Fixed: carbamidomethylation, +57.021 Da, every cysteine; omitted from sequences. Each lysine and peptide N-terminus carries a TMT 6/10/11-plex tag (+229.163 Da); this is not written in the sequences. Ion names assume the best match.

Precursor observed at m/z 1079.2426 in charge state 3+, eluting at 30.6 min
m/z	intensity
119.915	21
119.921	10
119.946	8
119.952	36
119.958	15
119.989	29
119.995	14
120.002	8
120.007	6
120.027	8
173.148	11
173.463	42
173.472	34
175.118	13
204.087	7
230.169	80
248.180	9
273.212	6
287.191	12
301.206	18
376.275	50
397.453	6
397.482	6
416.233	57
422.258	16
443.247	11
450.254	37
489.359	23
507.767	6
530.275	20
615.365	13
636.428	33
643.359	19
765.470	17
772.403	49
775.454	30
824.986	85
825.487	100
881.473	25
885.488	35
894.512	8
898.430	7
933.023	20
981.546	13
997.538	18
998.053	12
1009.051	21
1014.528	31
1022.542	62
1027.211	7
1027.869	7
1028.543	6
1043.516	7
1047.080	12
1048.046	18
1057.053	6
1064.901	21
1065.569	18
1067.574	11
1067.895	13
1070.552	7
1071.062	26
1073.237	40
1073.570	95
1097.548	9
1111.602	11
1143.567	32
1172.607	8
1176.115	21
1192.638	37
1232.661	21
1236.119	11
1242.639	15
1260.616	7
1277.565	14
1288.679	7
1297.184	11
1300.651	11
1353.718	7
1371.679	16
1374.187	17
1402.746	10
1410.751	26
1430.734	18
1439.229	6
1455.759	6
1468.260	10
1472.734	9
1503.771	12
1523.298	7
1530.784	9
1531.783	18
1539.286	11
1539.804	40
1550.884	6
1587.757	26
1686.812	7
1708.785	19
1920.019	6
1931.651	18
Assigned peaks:
y1	376.275
y2	489.359
y3	636.428
y4	765.470
y5	894.512
y6	981.546
y8	1192.638
y9^2	775.454
y10^2	824.986
y12^2	933.023
y13^2	997.538
y14^2	1047.080
y15^2	1111.602
y16^2	1176.115
y17^2	1232.661
y18^2	1297.184
y19^2	1353.718
y20^2	1410.751
y21^2	1468.260
b1	301.206
b2	416.233
b3	530.275
b4	643.359
b5	772.403
b6	885.488
b7	1014.528
b8	1143.567
b9	1242.639
b10	1371.679
b11	1472.734
b12	1587.757
b13	1686.812
b14^2	1022.542
b18^2	1236.119
b19^2	1300.651
b20^2	1374.187
b21^2	1430.734
y18-NH3^2	1288.679
b15-H2O^2	1070.552
b15-NH3^2	1071.062
a1	273.212
a4	615.365
parent-H2O^3	1073.237
parent-NH3^3	1073.570
whole tag	230.169
y10^2 M+1	825.487
Top hit: AN[Deamidated]NLEIEEVETDVKNPSEEFLK
Confidence: probable
Alternative assignments: none in contention
PTMs: deamidation on N2; Formula: C134[13C]12H234N29[15N]3O49; Precursor mass error: -1.7 ppm; Matched intensity: 63%; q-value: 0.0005; Source protein: Elongation factor 1-gamma-like protein (CTHT_0067860, G0SGX0); Protein positions: 24-45; Protein's organism: Chaetomium thermophilum; Order not fixed by the main ion series: N15-P16

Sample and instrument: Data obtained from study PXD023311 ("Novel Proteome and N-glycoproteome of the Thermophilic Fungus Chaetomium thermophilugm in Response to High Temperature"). Source species: Thermochaetoides thermophila. Conditions of this sample: strain: CGMCC 3.17990; material: mycelium; medium: CCM medium; time: 3 days growth; temperature: 30, 50 and 55 °C mixed in one TMT set; fraction: 5. Digested with trypsin. Precursors were fragmented using HCD; instrument: Q Exactive Plus.